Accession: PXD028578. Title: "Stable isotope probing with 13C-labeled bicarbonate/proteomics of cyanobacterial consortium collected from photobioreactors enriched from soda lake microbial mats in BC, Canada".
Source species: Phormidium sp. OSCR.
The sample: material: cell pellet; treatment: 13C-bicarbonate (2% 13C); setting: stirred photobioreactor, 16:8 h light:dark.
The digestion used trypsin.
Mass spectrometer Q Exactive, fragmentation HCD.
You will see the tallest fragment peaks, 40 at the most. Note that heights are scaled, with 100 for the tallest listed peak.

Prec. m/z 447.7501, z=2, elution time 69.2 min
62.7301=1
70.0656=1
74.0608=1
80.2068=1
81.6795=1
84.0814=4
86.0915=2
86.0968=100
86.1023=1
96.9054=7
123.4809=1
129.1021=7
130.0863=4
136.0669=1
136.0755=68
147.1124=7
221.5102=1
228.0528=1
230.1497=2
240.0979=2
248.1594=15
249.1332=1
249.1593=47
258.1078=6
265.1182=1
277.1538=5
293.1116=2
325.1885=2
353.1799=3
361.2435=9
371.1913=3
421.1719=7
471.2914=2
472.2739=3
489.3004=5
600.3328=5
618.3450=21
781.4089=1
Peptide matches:
  LYEQLTK, 0.99
Modifications: none | Monoisotopic mass: 893.4858 Da | Observed mass: 893.486 Da
Fragment ions:
86.10: immonium L/I
136.08: immonium Y
249.16: a(2)
618.35: y(5)
248.16: y(2)
361.24: y(3)
129.10: y(1)-H2O
421.17: internal YEQ
147.11: y(1)
258.11: internal EQ
277.15: b(2)
600.33: y(5)-H2O
489.30: y(4)
84.08: immonium K-NH3
130.09: y(1)-NH3
353.18: internal EQL-H2O
472.27: y(4)-NH3
371.19: internal EQL
240.10: internal EQ-H2O
471.29: y(4)-H2O
230.15: y(2)-H2O
293.11: internal YE
781.41: y(6)
265.12: internal YE-CO
74.06: immonium T